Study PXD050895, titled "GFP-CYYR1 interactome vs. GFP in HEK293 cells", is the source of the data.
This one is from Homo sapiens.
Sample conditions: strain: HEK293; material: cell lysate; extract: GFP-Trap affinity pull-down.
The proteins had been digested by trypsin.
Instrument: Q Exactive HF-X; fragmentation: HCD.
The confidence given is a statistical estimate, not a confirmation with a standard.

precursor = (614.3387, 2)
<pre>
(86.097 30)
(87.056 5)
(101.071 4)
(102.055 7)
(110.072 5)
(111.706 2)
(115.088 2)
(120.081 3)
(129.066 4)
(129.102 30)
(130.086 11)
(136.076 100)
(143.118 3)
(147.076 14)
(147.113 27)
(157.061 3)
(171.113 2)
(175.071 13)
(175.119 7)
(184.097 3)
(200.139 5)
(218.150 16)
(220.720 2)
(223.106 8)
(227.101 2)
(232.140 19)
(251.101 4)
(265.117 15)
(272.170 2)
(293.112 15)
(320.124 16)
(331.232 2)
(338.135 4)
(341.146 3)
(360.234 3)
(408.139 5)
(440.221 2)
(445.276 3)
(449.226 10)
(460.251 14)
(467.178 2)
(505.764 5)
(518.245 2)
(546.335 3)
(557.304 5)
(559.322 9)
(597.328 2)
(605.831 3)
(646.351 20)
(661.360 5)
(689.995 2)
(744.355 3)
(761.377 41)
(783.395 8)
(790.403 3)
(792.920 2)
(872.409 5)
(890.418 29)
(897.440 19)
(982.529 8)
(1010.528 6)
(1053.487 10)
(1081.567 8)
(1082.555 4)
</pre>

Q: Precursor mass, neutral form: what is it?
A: Taking the proton mass 1.00728 off the m/z and then multiplying by 2 gives 1226.663 Da.

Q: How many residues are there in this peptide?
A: Number of residues: 11.

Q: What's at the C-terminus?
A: Lysine (K).

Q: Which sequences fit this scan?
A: GIRETPENLAK
Chance of being right: 99%
Also possible: none close

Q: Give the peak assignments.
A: 147.113 y1 +K, 218.150 y2 +A, 331.232 y3 +L, 445.276 y4 +N, 171.113 b2 +GI, 557.304 b5 +RET, 783.395 b7 +PE, 897.440 b8 +N, 449.226 b8^2, 1010.528 b9 +L, 505.764 b9^2, 1081.567 b10 +A, 129.102 y1-H2O, 130.086 y1-NH3, 200.139 y2-H2O, 440.221 b8-H2O^2, 143.118 a2, 982.529 a9, 605.831 p-NH3^2, 341.146 int(PEN), 86.097 imm L/I, 87.056 imm N, 102.055 imm E

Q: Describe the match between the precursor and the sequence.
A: With a calculated m/z of 614.3382, the error comes to +0.8 ppm.

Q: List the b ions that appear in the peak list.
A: b2, b5, b7, b8, b9 and b10.

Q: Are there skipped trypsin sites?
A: No cut occurred after R3, so the count is 1.